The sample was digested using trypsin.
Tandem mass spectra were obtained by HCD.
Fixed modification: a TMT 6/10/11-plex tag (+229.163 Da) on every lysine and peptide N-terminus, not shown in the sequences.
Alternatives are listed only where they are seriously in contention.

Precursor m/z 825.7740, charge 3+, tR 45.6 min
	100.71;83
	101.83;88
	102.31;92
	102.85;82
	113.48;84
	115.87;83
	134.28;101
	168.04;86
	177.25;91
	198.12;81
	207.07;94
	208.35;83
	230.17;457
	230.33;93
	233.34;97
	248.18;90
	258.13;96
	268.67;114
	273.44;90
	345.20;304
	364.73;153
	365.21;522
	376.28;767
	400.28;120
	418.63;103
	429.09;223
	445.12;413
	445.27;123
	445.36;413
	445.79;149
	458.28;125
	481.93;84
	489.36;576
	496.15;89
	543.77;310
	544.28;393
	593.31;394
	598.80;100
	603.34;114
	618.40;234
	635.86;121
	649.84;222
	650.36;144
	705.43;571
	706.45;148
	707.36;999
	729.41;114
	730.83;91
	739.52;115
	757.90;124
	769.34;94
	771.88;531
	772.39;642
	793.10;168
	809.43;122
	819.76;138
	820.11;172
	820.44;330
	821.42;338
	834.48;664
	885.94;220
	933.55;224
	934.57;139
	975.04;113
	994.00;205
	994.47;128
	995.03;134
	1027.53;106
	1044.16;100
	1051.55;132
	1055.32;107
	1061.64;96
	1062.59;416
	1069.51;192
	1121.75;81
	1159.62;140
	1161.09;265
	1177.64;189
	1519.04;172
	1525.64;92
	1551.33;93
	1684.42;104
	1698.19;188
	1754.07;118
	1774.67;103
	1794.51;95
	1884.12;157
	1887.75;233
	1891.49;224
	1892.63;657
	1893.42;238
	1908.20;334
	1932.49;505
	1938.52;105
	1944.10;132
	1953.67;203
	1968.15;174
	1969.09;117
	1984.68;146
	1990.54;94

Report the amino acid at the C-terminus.
Lysine (K)

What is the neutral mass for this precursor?
Neutral mass = 3 × (m/z − 1.00728) = 2474.300 Da.

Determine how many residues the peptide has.
It contains 17 residues.

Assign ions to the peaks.
230.17 = tag ion, 345.20 = b1, 365.21 = b4 2+, 376.28 = y1, 458.28 = b2, 489.36 = y2, 543.77 = b7 2+, 544.28 = b7 2+ M+1, 593.31 = b8 2+, 618.40 = y3, 649.84 = b9 2+, 705.43 = y4, 707.36 = b10 2+, 729.41 = b4, 771.88 = b11 2+, 772.39 = b11 2+ M+1, 809.43 = b5-NH3, 819.76 = parent-H2O 3+, 820.11 = parent-NH3 3+, 820.44 = parent-NH3 3+ M+1, 821.42 = b12 2+, 834.48 = y5, 885.94 = b13 2+, 933.55 = y6, 994.00 = b15 2+, 1062.59 = y7, 1069.51 = b7-NH3, 1159.62 = y8-H2O, 1177.64 = y8

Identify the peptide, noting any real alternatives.
DIRDPMEVLDEVESELK (prob. 90%)

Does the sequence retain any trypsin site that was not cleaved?
Missed cleavages: 1; C-terminal to R3.

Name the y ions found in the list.
y1, y2, y3, y4, y5, y6, y7 and y8.